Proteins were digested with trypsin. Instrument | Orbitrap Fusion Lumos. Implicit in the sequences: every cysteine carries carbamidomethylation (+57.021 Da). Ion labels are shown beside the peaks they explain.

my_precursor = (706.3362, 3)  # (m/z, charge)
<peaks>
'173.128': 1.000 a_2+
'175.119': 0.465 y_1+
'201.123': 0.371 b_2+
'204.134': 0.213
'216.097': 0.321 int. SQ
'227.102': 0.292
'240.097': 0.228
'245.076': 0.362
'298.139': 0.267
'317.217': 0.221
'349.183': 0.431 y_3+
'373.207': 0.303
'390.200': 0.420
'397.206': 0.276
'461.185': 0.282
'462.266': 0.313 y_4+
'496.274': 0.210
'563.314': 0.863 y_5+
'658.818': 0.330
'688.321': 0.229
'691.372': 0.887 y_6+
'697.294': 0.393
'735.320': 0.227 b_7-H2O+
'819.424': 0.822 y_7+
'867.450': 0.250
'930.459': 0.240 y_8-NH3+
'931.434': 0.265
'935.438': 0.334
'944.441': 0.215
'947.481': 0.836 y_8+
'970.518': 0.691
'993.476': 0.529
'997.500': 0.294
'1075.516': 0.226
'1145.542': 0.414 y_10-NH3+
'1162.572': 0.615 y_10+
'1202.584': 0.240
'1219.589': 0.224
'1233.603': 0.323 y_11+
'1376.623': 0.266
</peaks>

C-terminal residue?
Arginine, R.

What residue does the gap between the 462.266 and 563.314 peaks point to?
Observed difference: 101.048. Matching residue: threonine (T). Residue mass: 101.048.

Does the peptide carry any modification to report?
No.

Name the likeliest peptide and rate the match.
* SISSQYSMASQQQQTLSSR [0.99]